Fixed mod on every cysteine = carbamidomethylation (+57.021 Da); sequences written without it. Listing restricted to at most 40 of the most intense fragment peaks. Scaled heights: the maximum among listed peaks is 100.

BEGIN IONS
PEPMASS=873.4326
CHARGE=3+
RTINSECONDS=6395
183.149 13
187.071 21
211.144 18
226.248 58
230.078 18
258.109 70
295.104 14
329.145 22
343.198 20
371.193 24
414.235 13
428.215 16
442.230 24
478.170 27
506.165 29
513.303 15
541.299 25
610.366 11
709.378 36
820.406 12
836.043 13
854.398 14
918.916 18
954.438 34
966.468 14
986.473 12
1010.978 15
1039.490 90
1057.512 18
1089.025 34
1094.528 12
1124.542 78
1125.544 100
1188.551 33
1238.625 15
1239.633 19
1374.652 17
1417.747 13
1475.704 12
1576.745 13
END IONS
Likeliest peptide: GEAIAVGIAEMTTSVMATCDHGVVAK [0.90]
Calculated mass: 2617.2550 Da; Precursor error: +8.0 ppm; Matched intensity: 58%; Bonds covered: 16 of 25; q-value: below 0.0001; Observed mass: 2617.276 Da; Stretches of unproven order: G1-E2, S14-V15, T18-D20, H21-K26
What each peak is: 1039.490: y20++ | 1124.542: y22++ | 258.109: b3 | 1089.025: y21++ | 954.438: y18++ | 1188.551: y11 | 541.299: b6 | 371.193: b4 | 442.230: b5 | 187.071: b2 | 343.198: a4 | 1057.512: y10 | 918.916: y17++ | 1374.652: y13 | 513.303: a6 | 1010.978: y19++ | 854.398: y16++ | 414.235: a5 | 1576.745: y15 | 986.473: y9 | 1475.704: y14 | 610.366: y6

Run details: In terms of species, the sample is from Arabidopsis thaliana. Sample conditions: strain: Col-0; genotype: wild type; material: shoot; treatment: abscisic acid (ABA); dose: 50 µM; time: 90 min; extract: phosphopeptide enrichment (HAMMOC). The protease used was trypsin. Setup: Q Exactive, HCD.